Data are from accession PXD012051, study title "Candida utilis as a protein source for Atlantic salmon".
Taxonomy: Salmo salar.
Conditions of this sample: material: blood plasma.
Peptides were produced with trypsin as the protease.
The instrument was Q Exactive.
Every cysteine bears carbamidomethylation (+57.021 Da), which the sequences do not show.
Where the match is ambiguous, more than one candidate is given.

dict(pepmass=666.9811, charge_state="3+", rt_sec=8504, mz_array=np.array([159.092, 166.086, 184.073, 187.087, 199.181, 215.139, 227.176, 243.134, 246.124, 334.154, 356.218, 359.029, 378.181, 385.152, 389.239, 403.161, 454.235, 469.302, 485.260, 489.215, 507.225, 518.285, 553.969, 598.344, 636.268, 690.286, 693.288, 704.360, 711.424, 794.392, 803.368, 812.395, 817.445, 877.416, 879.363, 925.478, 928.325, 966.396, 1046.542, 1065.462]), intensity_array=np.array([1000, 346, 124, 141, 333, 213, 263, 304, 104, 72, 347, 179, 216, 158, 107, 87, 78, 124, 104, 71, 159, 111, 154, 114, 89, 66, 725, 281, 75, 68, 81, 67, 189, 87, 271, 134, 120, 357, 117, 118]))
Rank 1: DTWFLTGIVSWGEECAK (0.99)
Modifications: only the fixed ones | Molecular formula: C91H131N21O28S | Calculated monoisotopic mass: 1997.9193 Da | Share of listed intensity explained: 47% | Bond coverage: 8 of 16 | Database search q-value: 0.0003 | Measured neutral mass: 1997.921 Da | Order taken from the database: D1-W3, F4-I8, C15-K17
Peak identities: 378.181 y3, 507.225 y4, 636.268 y5, 693.288 y6, 879.363 y7, 966.396 y8, 1065.462 y9, 403.161 b3, 489.215 y4-H2O, 385.152 b3-H2O, 803.368 b7-H2O, 215.139 LT internal, 334.154 WF internal, 159.092 immonium W
Further peaks fit a co-eluting peptide: ILEIIELQTQIWELEK, charge 3, m/z 666.71; its peaks: 227.176 b2, 356.218 b3, 389.239 y3, 469.302 b4, 518.285 y4, 704.360 y5, 711.424 b6, 817.445 y6